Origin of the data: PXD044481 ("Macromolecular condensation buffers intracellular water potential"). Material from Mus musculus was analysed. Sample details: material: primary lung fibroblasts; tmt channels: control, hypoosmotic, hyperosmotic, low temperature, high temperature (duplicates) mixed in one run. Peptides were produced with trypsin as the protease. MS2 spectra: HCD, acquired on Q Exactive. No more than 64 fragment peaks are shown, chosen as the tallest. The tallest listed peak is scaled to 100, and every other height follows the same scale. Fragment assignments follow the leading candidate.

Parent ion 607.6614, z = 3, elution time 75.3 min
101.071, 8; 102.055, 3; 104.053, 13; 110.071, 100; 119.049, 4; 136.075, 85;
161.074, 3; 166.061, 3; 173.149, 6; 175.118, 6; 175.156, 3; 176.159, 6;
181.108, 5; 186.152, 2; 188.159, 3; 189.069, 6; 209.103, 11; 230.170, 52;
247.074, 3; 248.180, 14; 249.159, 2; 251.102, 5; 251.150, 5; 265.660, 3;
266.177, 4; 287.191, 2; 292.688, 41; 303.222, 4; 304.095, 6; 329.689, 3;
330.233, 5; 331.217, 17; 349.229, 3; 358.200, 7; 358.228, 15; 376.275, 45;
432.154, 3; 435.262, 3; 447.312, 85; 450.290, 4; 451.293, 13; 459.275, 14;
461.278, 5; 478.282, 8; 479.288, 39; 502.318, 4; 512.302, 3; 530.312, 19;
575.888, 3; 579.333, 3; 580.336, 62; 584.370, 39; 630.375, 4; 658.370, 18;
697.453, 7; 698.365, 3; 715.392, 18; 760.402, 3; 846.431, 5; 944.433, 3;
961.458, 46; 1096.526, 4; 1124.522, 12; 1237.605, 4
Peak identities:
376.28  y1
447.31  y2
584.37  y3
292.69  y3++
697.45  y4
349.23  y4++
358.23  b1
459.28  b2
530.31  b3
658.37  b4
715.39  b5
846.43  b6
961.46  b7
1124.52  b8
1237.61  b9
512.30  b3-H2O
698.37  b5-NH3
944.43  b7-NH3
330.23  a1
502.32  a3
630.38  a4
1096.53  a8
161.07  int GM-CO
181.11  int HA-CO
189.07  int GM
209.10  int HA
247.07  int MD
251.15  int LH
304.10  int GMD
432.15  int QGMD
101.07  imm(Q)
104.05  imm(M)
110.07  imm(H)
136.08  imm(Y)
230.17  cleaved tag
Candidate sequences:
1) [+229.1629]-QTAQGMDYLHAK[+229.1629]	0.99
PTMs: a TMT 6/10/11-plex tag on the N-terminus and a TMT 6/10/11-plex tag on K12
Formula: C74[13C]8H131N19[15N]2O23S
Bonds covered: 11 of 11
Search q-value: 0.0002
Measured neutral mass: 1819.962 Da
Order not shown by the fragments: none